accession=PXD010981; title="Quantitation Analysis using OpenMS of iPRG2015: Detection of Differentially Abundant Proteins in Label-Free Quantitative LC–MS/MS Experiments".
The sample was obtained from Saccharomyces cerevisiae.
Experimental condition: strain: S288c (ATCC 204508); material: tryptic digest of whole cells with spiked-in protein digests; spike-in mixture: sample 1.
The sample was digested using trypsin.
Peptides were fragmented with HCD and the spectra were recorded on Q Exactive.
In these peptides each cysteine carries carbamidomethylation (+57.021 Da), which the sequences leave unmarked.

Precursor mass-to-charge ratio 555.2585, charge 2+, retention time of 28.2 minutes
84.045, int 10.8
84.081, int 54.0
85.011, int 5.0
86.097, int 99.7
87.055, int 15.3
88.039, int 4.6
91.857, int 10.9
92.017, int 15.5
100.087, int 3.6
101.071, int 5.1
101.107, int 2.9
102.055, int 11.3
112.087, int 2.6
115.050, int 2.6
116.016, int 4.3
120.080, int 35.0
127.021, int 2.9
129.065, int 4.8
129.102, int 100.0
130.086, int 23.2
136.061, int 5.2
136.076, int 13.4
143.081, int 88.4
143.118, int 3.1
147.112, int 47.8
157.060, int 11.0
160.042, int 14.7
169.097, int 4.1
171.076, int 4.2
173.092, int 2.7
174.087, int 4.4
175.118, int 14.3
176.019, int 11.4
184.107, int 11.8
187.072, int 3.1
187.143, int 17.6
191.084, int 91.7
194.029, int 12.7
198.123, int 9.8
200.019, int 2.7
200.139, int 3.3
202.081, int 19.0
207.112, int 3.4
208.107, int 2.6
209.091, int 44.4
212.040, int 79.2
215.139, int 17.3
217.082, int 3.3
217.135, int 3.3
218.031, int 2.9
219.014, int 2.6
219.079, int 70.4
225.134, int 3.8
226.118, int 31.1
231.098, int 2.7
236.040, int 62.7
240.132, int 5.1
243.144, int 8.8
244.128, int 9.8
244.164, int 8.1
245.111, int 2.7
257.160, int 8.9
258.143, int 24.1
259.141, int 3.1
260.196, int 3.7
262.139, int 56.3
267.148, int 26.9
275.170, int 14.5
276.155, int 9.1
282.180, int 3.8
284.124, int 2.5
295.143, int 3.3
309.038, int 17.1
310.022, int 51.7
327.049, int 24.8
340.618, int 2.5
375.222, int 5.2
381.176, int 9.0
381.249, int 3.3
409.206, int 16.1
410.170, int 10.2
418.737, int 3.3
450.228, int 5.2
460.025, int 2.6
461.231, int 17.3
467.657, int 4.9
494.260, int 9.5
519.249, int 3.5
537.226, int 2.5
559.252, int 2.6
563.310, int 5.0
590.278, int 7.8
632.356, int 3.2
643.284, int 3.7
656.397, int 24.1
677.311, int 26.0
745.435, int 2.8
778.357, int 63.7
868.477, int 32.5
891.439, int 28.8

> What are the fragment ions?
147.112 y1 | 275.170 y2 | 461.231 y4 | 590.278 y5 | 677.311 y6 | 778.357 y7 | 891.439 y8 | 219.079 b2 | 129.102 y1-18 | 130.086 y1-17 | 257.160 y2-18 | 258.143 y2-17 | 191.084 a2 | 84.045 imm(E-18) | 84.081 imm(K-17) | 86.097 imm(L/I) | 101.071 imm(Q) | 101.107 imm(K) | 102.055 imm(E)

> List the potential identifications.
1. SMITSEGEQK (99%)

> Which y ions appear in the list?
y1, y2, y4, y5, y6, y7 and y8.

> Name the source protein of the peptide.
Nucleoporin NUP60 (NUP60, P39705), residues 152 to 161.